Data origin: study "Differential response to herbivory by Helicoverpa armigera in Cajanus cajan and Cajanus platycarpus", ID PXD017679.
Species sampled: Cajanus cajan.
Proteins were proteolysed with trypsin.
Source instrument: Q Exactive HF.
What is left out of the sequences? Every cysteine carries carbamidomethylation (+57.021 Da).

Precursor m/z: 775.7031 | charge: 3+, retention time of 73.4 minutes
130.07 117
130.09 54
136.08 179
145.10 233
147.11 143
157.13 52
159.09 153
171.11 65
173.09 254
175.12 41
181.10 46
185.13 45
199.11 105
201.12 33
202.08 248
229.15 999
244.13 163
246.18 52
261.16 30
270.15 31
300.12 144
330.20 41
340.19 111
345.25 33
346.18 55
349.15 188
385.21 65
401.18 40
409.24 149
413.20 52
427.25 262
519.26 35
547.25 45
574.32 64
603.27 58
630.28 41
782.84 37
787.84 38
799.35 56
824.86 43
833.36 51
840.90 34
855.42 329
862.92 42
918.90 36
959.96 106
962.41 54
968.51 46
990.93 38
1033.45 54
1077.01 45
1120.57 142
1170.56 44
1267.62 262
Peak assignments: y1 (147.11), y2 (246.18), y3 (345.25), y9 (1120.57), y14++ (862.92), y16++ (959.96), y18++ (1077.01), b2 (173.09), b3 (244.13), b11++ (603.27), b14++ (782.84), b15++ (833.36), b17++ (990.93), y1-NH3 (130.09), y2-NH3 (229.15), b15-NH3++ (824.86), a2 (145.10), Y immonium (136.08), W immonium (159.09)
Assignment: TAAYGHFGREDPDFTWEVVK - confident
Modified residues: none
Molecular formula: C107H149N27O32
Neutral mass: 2324.087 Da
Residues the ladder does not order: T1-A2, G5-H6, F7-D11, P12-F14, W16-E17